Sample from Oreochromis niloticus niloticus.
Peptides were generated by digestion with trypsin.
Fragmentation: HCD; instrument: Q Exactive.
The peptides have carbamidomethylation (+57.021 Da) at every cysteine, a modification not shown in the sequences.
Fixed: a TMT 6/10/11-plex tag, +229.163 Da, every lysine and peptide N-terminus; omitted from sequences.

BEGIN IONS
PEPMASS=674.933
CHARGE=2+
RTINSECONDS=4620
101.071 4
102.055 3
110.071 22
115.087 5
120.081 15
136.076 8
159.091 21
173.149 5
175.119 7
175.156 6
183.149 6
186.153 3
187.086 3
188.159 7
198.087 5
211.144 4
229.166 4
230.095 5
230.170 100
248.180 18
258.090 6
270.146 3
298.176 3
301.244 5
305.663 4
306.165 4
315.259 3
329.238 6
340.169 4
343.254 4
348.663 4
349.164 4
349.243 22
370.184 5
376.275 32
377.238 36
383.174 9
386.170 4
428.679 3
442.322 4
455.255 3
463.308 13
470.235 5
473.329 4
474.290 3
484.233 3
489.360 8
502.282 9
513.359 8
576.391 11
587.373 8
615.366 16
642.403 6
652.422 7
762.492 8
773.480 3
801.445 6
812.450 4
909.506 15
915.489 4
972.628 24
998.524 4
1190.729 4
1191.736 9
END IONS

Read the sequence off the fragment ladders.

From precursor m/z 674.933 and charge 2+, the neutral mass comes to 1347.851 Da.

y ladder as read from the C-terminus, with water plus a proton (19.018) as the base:
y1 376.275: +357.257 = K(+229.16)
y2 463.308: +87.033 = S
y3 576.391: +113.083 = L/I
y5 762.492: +186.101 = perhaps S + V (order unknown)
y7 972.628: +210.136 = perhaps L/I + P (order unknown)
Delta (MH+ - last y): 376.23 = F with the terminal +229.16

Series: b; read from: N-terminus; start: a proton (1.007):
b1 377.238: +376.231 = F with the terminal +229.16
b2 474.290: +97.052 = P
b3 587.373: +113.083 = L/I
b5 773.480: +186.107 = perhaps S + V (order unknown)
Final b -> MH+ less water: 557.37 = a stretch that the mass alone does not identify

Result: FPL<gap 186.107>LSK, incomplete where a mass is shown. Any L could be I.

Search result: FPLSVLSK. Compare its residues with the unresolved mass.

186.107: SV, 186.100 by calculation
The whole peptide comes to 1347.853 Da, against 1347.851 measured.

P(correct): 99%
Interpreted peaks: 376.275 -> y1, 463.308 -> y2, 576.391 -> y3, 762.492 -> y5, 972.628 -> y7, 377.238 -> b1, 474.290 -> b2, 587.373 -> b3, 773.480 -> b5, 349.243 -> a1, 298.176 -> int PLS, 120.081 -> imm. F, 230.170 -> whole tag